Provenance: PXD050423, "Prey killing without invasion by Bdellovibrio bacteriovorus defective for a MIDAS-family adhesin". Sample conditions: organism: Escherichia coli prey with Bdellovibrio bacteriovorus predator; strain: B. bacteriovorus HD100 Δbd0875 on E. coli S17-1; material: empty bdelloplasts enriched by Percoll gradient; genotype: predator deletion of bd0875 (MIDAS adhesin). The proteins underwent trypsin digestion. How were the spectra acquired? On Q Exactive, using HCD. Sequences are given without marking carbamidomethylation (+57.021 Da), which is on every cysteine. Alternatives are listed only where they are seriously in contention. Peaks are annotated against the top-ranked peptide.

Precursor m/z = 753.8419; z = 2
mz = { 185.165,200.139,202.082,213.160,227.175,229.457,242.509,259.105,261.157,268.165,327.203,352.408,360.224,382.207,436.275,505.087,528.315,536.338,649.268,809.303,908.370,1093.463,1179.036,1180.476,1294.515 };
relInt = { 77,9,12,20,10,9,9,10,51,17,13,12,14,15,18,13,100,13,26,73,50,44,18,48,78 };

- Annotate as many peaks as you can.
  185.165 a2, 202.082 int(NS), 213.160 b2, 259.105 int(NSG), 327.203 b3, 649.268 y5, 809.303 y6, 908.370 y7, 1093.463 y9, 1180.476 y10, 1294.515 y11

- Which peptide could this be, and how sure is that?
  VINSGQVCNCAER
ID confidence: confident
Not ruled out: none

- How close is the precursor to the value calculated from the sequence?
  That is an error of -1.5 ppm, since the calculated m/z is 753.8430.